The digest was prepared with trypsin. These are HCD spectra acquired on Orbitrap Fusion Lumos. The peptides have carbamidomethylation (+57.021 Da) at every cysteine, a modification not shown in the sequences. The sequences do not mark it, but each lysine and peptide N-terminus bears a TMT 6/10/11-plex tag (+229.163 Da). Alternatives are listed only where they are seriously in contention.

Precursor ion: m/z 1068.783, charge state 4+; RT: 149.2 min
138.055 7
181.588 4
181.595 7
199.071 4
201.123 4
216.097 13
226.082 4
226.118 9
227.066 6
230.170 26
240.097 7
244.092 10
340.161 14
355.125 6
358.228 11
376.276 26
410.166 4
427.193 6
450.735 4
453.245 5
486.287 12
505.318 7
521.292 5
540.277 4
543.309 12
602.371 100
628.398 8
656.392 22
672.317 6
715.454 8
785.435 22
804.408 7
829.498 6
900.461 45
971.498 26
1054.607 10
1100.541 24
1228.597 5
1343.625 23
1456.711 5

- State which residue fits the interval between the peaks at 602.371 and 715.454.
  Gap 113.083: leucine or isoleucine (L/I), residue mass 113.084.

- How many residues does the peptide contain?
  35 amino acid residues.

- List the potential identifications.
  QQGLEDAEQDLLSDDASSVSQIQSQTQSPQNIPEK
Estimated confidence: 0.99

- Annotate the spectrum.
  * 376.276 = y1 +K
* 505.318 = y2 +E
* 602.371 = y3 +P
* 715.454 = y4 +I
* 829.498 = y5 +N
* 1054.607 = y7 +PQ
* 358.228 = b1 +Q
* 486.287 = b2 +Q
* 543.309 = b3 +G
* 656.392 = b4 +L
* 785.435 = b5 +E
* 900.461 = b6 +D
* 971.498 = b7 +A
* 1100.541 = b8 +E
* 1228.597 = b9 +Q
* 1343.625 = b10 +D
* 1456.711 = b11 +L
* 628.398 = a4
* 201.123 = LS internal
* 216.097 = SQ internal
* 226.118 = PQ internal
* 244.092 = QD internal
* 340.161 = PQN internal
* 427.193 = SPQN internal
* 453.245 = PQNI internal
* 230.170 = intact tag

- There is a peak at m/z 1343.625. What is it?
  Peak m/z 1343.625 -> b10: the first 10 residues (QQGLEDAEQD), charge 1+.